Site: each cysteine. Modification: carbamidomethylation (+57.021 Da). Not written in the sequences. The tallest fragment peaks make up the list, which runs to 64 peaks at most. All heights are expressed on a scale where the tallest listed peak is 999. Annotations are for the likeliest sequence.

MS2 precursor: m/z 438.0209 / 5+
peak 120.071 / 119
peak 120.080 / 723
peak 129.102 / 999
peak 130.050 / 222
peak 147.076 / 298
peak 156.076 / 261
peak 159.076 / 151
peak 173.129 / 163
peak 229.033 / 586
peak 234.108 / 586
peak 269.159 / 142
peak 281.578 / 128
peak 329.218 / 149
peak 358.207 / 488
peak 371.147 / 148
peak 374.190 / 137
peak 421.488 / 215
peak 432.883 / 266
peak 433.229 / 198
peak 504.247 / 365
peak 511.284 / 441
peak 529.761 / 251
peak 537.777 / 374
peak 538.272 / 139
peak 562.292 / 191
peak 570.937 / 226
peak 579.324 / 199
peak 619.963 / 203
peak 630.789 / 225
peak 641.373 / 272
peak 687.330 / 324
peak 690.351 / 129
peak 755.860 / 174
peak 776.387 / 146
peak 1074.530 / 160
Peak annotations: 120.080 -> immonium F | 329.218 -> b3 | 504.247 -> y11+++ | 529.761 -> y7++ | 570.937 -> y13+++ | 619.963 -> y14+++ | 630.789 -> y9++ | 687.330 -> y10++ | 755.860 -> y11++
Proposed sequence: KTVFAEHISDECKRRFY
Chance of being right: 90%
PTMs: only the fixed ones
Precursor error: -2.6 ppm
Explained intensity: 27%
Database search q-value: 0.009
Protein match: Large ribosomal subunit protein uL3 (RPL3, P39023)
Protein positions: 103-119
Organism: Homo sapiens
Order not fixed by the main ion series: K1-V3, A5-E6, S9-D10, E11-Y17

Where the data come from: Sample origin: Homo sapiens. Digest: Lys-N. MS instrument: Orbitrap Eclipse | fragmentation: HCD.